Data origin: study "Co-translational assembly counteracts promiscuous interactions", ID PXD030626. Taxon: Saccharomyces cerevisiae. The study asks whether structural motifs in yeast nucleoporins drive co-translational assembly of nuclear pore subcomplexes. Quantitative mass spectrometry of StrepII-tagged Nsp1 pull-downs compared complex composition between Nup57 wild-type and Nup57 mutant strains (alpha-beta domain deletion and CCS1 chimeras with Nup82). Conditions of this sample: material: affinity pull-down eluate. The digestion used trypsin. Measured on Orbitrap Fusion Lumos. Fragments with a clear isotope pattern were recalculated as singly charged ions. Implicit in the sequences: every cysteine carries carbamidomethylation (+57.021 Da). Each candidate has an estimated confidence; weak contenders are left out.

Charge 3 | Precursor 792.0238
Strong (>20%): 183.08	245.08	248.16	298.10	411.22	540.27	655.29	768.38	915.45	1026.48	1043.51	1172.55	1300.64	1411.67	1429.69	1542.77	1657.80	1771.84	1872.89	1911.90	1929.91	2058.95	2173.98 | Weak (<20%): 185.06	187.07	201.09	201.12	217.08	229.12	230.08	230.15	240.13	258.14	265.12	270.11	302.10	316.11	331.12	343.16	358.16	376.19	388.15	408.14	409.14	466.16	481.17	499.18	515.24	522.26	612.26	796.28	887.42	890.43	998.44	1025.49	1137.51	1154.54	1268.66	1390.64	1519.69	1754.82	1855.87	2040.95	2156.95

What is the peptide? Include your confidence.
EADEGTNDIEKEQFLDEYTK (confidence 99%)

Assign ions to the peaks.
| m/z | ion |
|---|---|
| 1929.91 | y(16) |
| 915.45 | y(7) |
| 1172.55 | y(9) |
| 1429.69 | y(11) |
| 1300.64 | y(10) |
| 245.08 | int. DE |
| 768.38 | y(6) |
| 298.10 | b(3)-H2O |
| 655.29 | y(5) |
| 2173.98 | y(18) |
| 248.16 | y(2) |
| 540.27 | y(4) |
| 411.22 | y(3) |
| 183.08 | b(2)-H2O |
| 1911.90 | y(16)-H2O |
| 1043.51 | y(8) |
| 1026.48 | y(8)-NH3 |
| 1411.67 | y(11)-H2O |
| 1872.89 | y(15) |
| 1771.84 | y(14) |
| 1657.80 | y(13) |
| 1542.77 | y(12) |
| 2058.95 | y(17) |
| 2040.95 | y(17)-H2O |
| 1154.54 | y(9)-H2O |
| 388.15 | int. GTND |
| 302.10 | int. DEG |
| 240.13 | int. EK-H2O |
| 217.08 | int. DE-CO |
| 230.15 | y(2)-H2O |
| 230.08 | int. ND |
| 331.12 | int. TND |
| 522.26 | y(8)++ |
| 187.07 | int. AD |
| 201.09 | b(2) |
| 2156.95 | y(18)-NH3 |
| 316.11 | b(3) |
| 229.12 | int. DI |
| 201.12 | int. DI-CO |
| 265.12 | int. YT |
| 358.16 | int. DIE |
| 1855.87 | y(15)-NH3 |
| 1754.82 | y(14)-NH3 |
| 343.16 | int. NDI |
| 376.19 | int. FLD |
| 258.14 | int. EK |
| 1025.49 | y(8)-H2O |
| 515.24 | int. EKEQ |
| 408.14 | int. DEY |

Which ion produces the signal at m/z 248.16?
The ion y(2) gives the peak at m/z 248.16; it corresponds to the last 2 residues (TK), charge 1+.

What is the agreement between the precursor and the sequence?
The calculated m/z equals 792.0238; accordingly, the error equals 0.0 ppm.

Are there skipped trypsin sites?
Cleavage did not occur after K11; the total is 1.